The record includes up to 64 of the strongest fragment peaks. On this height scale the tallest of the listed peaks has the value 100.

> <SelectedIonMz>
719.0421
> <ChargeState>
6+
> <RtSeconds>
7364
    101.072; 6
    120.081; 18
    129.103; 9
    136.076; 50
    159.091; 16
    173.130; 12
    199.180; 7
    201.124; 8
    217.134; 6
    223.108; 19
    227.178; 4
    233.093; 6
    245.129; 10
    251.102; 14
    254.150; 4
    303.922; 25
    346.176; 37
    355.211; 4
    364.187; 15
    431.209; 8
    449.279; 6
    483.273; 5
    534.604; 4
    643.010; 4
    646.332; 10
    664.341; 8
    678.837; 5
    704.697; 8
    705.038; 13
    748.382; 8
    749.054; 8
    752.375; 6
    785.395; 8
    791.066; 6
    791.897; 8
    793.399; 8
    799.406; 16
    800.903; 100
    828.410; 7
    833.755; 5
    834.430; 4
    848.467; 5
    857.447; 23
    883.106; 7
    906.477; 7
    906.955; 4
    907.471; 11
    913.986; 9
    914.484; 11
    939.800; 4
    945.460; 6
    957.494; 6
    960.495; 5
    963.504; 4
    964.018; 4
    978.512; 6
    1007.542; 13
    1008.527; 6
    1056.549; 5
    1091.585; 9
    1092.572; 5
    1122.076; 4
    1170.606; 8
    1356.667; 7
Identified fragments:
y14++ 799.406
y16++ +SK 906.955
y17++ +I 963.504
y18++ +W 1056.549
y18+++ 704.697
y19++ +M 1122.076
y19+++ 748.382
y20+++ +Q 791.066
y21+++ +Q 833.755
y24+++ +STF 945.460
b5 664.341
b9 978.512
b10 +I 1091.585
y1-H2O 129.103
b5-H2O 646.332
b9-H2O 960.495
int MWI 431.209
imm. Q 101.072
imm. F 120.081
imm. Y 136.076
imm. W 159.091
Best match: KYSVWIGGSILASLSTFQQMWISKPEYDEAGPSIVHRK, probable
PTMs: none
Elemental formula: C198H302N50O56S
Theoretical neutral mass: 4308.2041 Da
Error: +1.1 ppm
Explained intensity: 30%
Cleavages seen: 11 of 37
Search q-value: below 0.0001
Protein match: Actin, gamma-enteric smooth muscle (Actg2, P63268)
Residues: 337-374
Residues the ladder does not order: K1-W5, I6-S9, L11-L14, S15-F17, S23-K24, P25-K38

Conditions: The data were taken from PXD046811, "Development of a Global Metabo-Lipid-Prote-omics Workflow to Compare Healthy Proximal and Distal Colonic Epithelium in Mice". Species: Mus musculus. Conditions of this sample: genotype: wild type; health: healthy. enzyme=trypsin. MS2 spectra: HCD, acquired on Q Exactive HF-X.